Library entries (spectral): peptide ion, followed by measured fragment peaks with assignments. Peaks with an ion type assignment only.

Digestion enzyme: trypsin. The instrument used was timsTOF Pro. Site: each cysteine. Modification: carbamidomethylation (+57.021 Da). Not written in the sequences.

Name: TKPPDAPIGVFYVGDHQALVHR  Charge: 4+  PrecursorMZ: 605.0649
(310.137 19%) (int(PPD))|(312.179 16%) (y2)
(345.181 20%) (b7-H2O^2)|(381.173 36%) (int(PPDA))
(435.181 13%) (int(YVGD))|(478.225 13%) (int(PPDAP))
(516.764 40%) (y9^2)|(566.294 100%) (y10^2)
(593.293 17%) (b6-NH3)|(595.363 98%) (y5)
(610.309 28%) (b6)|(638.833 20%) (y11-H2O^2)
(647.839 21%) (y11^2)|(697.687 18%) (y19^3)
(712.853 31%) (y12-NH3^2)|(721.361 53%) (y12^2)
(721.874 84%) (b14^2)|(730.047 22%) (y20^3)
(790.405 14%) (y14-H2O^2)|(799.402 57%) (y14^2)
(820.445 17%) (b8)|(860.471 34%) (y7)
(877.471 26%) (b9)|(1032.521 32%) (y9)
(1131.597 24%) (y10)
Posterior probability: 99%

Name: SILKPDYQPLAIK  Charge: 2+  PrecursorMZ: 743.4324
(331.235 5%) (y3)|(444.310 4%) (y4)
(473.249 10%) (b8^2)|(504.204 5%) (int(PDYQ))
(541.365 17%) (y5)|(577.830 5%) (y10-H2O^2)
(578.321 14%) (b10^2)|(586.832 26%) (y10^2)
(643.371 29%) (y11^2)|(652.386 3%) (y6-NH3)
(669.429 4%) (y6)|(714.340 14%) (int(PDYQPL))
(734.921 12%) (prec-NH3^2)|(817.441 4%) (b7)
(832.492 4%) (y7)|(945.505 27%) (b8)
(1027.543 4%) (y9-NH3)|(1044.563 100%) (y9)
(1172.654 10%) (y10)|(1226.665 14%) (b11)
Posterior probability: 99%